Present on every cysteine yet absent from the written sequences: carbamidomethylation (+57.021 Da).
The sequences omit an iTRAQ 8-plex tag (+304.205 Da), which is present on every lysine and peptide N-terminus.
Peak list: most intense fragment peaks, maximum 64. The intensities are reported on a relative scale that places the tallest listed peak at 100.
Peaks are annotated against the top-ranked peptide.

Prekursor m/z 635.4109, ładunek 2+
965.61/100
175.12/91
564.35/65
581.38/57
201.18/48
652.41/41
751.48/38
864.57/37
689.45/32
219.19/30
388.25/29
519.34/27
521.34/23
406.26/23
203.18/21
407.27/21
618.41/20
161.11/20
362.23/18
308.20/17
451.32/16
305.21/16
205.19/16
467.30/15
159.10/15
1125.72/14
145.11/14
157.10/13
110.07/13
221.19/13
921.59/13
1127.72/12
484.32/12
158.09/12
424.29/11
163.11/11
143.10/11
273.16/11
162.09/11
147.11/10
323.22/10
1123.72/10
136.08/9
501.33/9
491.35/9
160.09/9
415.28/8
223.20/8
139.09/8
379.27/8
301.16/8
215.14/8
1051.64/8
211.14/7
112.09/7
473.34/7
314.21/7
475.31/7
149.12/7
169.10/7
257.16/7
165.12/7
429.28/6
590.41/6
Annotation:
- 175.12: y1 +R
- 484.32: y4 +PLV
- 581.38: y5 +P
- 652.41: y6 +A
- 751.48: y7 +V
- 864.57: y8 +L
- 406.26: b1 +T
- 519.34: b2 +L
- 618.41: b3 +V
- 689.45: b4 +A
- 158.09: y1-NH3
- 257.16: y2-NH3
- 467.30: y4-NH3
- 564.35: y5-NH3
- 501.33: b2-H2O
- 491.35: a2
- 590.41: a3
- 169.10: internal AP
- 211.14: internal PL
- 308.20: internal PPL
- 407.27: internal PPLV
- 112.09: immonium R-NH3
Match: TLVAPPLVR - 99%
Formula: C52[13C]7H104N15[15N]O14
Calculated monoisotopic mass: 1268.8123 Da
Explained intensity: 47%
Bond coverage: 6 of 8
Residues the ladder does not order: P6-V8

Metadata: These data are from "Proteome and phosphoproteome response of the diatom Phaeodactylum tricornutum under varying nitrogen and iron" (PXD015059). The sample originates from Phaeodactylum tricornutum. Digestion: trypsin. Measured on LTQ Orbitrap Velos.